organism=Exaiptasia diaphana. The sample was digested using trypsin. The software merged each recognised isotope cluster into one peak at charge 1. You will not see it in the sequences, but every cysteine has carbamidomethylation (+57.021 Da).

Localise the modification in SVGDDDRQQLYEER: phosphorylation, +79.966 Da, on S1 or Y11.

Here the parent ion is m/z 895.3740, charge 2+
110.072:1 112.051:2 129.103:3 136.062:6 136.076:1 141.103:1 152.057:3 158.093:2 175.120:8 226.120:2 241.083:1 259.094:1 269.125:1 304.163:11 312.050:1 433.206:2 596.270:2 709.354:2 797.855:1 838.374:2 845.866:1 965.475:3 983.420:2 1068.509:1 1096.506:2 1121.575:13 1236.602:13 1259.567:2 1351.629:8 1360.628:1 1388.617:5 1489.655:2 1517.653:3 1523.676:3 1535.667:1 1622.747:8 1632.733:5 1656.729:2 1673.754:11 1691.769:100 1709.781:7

The site is S1: S(+79.97)VGDDDRQQLYEER. A fit to y8+ at 1121.575, y9+ at 1236.602 and y10+ at 1351.629 is obtained with S1 and not with Y11.

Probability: 99%
Interpreted peaks:
136.076 → Y immonium
158.093 → y1-NH3+
175.120 → y1+
226.120 → b3-H3PO4+
304.163 → y2+
433.206 → y3+
596.270 → y4+
709.354 → y5+
965.475 → y7+
983.420 → b9-H3PO4+
1096.506 → b10-H3PO4+
1121.575 → y8+
1236.602 → y9+
1259.567 → b11-H3PO4+
1351.629 → y10+
1388.617 → b12-H3PO4+
1517.653 → b13-H3PO4+
1523.676 → y12+
1622.747 → y13+